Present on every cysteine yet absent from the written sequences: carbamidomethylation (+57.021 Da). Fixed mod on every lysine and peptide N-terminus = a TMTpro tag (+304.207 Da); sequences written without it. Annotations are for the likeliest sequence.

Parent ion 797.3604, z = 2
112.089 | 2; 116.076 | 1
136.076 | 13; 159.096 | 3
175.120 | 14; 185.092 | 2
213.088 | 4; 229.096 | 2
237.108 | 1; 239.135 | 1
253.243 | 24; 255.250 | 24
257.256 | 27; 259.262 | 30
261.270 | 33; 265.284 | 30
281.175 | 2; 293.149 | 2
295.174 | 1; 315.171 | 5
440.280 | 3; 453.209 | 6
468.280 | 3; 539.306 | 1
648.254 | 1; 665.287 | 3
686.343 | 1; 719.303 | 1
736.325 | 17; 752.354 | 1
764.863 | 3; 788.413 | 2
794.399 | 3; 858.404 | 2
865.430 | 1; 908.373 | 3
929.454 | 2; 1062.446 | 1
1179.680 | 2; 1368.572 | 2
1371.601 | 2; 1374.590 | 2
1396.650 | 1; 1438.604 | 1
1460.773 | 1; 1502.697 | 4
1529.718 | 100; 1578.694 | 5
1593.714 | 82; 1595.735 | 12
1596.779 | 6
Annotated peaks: 175.120 = y(1)+ +R, 453.209 = y(3)+ +YD, 665.287 = y(5)+ +PD, 736.325 = y(6)+ +A, 908.373 = y(8)+ +GD, 468.280 = b(1)+ +Y, 539.306 = b(2)+ +A, 686.343 = b(3)+ +M(ox), 858.404 = b(5)+ +GD, 929.454 = b(6)+ +A, 648.254 = y(5)-NH3+, 719.303 = y(6)-NH3+, 1062.446 = y(10)-CH4SO+, 794.399 = b(5)-CH4SO+, 440.280 = a(1)+, 1593.714 = precursor+, 136.076 = immonium Y
Interpretation: YAM(ox)GDAPDYDR (90%)
Modified residues: oxidation on M3
Calculated mass: 1592.7102 Da
Cleavages seen: 7 of 10
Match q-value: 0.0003
Neutral mass: 1592.706 Da
Residues the ladder does not order: G4-D5, P7-D8, Y9-D10

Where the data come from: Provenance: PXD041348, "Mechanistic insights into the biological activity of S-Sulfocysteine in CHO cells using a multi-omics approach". In terms of species, the sample is from Cricetulus griseus. The sample: run type: fraction series; strain: CHO-K1 GS; material: cells; extract: tryptic peptides, high pH reversed-phase fraction; fraction: fraction 1. The digest was prepared with trypsin. The mass spectrometer was timsTOF Pro.